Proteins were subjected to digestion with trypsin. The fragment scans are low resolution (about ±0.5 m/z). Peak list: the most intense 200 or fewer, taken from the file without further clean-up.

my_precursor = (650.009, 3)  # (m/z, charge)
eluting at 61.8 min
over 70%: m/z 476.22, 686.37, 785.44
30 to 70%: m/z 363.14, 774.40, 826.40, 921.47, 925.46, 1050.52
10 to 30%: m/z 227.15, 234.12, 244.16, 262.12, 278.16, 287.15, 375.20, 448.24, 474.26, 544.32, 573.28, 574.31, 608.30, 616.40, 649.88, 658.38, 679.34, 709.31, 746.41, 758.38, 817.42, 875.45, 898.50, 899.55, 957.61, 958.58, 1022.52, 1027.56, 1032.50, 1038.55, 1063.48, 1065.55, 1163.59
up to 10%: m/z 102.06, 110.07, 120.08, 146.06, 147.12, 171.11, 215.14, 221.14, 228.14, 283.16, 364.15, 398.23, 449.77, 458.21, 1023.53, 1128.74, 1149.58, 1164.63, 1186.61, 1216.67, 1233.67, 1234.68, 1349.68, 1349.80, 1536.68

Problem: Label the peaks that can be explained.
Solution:
y1+	147.12
b2+	215.14
y2+	234.12
b6++	287.15
y3+	363.14
y3+ M+1	364.15
y4-H2O+ or b9++	458.21
y4+	476.22
b6+	573.28
a7+	658.38
y12-H2O++	679.34
b7+	686.37
y7+	774.40
b8+	785.44
y10+	1163.59
y10+ M+1	1164.63

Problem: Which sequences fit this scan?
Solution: LTVGAMIVEEMRAAIESK
ID confidence: very high, 99%
Alternative assignments: nothing close